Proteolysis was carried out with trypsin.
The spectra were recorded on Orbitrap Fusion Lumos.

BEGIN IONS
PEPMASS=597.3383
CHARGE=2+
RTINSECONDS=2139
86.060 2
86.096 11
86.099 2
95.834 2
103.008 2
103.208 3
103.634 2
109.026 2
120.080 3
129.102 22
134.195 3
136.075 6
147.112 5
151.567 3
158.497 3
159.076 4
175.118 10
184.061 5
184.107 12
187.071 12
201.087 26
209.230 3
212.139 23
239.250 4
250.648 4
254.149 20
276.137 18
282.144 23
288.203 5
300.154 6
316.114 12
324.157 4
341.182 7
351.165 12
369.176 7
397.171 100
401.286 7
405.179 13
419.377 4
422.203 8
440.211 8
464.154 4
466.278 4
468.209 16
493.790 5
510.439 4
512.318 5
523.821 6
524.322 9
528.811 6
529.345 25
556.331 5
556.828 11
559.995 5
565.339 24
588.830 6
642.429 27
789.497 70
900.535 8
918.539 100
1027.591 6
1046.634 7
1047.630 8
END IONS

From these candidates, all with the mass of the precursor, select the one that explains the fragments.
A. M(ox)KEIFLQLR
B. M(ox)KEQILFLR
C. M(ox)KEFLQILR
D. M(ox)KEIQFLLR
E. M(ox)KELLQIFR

Option: C; peptide: M(ox)KEFLQILR. Count the b and y ions that match: 9 for A, 8 for B, 11 for C, 9 for D and 7 for E.

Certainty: 99%
Peak identities: y1 175.118 | y2 288.203 | y3 401.286 | y4 529.345 | y5 642.429 | y6 789.497 | y7 918.539 | y8 1046.634 | y8(2+) 523.821 | b2 276.137 | b3 405.179 | y4-17 512.318 | y7-18 900.535 | b2-64 212.139 | b3-64 341.182 | precursor-64(2+) 565.339 | precursor-17(2+) 588.830 | L/I immonium 86.096 | F immonium 120.080 | y8 M+1 1047.630